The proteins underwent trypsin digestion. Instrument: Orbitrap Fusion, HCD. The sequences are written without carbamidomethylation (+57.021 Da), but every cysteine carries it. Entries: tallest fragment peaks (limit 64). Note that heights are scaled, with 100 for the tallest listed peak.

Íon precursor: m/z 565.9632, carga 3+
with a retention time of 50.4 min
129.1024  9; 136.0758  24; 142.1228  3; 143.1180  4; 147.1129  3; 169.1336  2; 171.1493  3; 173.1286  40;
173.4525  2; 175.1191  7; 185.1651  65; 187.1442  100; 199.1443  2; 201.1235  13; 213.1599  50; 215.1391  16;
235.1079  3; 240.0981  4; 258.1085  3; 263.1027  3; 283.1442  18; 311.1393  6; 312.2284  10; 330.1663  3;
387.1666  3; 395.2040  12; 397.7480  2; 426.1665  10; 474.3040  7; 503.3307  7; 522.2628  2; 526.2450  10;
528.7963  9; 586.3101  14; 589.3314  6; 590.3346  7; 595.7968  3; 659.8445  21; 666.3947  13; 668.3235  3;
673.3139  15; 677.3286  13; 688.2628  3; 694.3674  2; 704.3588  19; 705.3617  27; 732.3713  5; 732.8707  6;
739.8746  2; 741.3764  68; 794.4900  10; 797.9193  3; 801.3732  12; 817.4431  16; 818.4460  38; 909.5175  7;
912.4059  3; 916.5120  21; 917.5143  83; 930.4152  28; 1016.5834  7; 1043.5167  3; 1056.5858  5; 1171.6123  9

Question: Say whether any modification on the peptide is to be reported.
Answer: No modifications to list.

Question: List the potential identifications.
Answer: TIYFDFDKYTVRK (confidence 0.99)

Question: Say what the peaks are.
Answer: y1-H2O = 129.1024 | Y immonium = 136.0758 | y1 = 147.1129 | a2 = 187.1442 | b2 = 215.1391 | y6++ = 397.7480 | internal-YFD = 426.1665 | y4 = 503.3307 | y8++ = 528.7963 | y9++ = 586.3101 | y10++ = 659.8445 | y5 = 666.3947 | y11-H2O++ = 732.3713 | y11-H2O++ 13C = 732.8707 | y11++ = 741.3764 | y6 = 794.4900 | y12++ = 797.9193 | y7 = 909.5175 | y8 = 1056.5858 | y9 = 1171.6123

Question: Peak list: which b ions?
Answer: b2.

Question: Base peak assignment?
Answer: What appears at m/z 187.1442 is a2, namely the first 2 residues (TI), charge 1+, minus CO.

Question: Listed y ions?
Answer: y1, y4, y5, y6, y7, y8, y9, y10, y11 and y12.

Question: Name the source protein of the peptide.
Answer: Peptidoglycan-associated lipoprotein (pal, A0AA86ALS5, Sulfurospirillum multivorans), residues 60 to 72.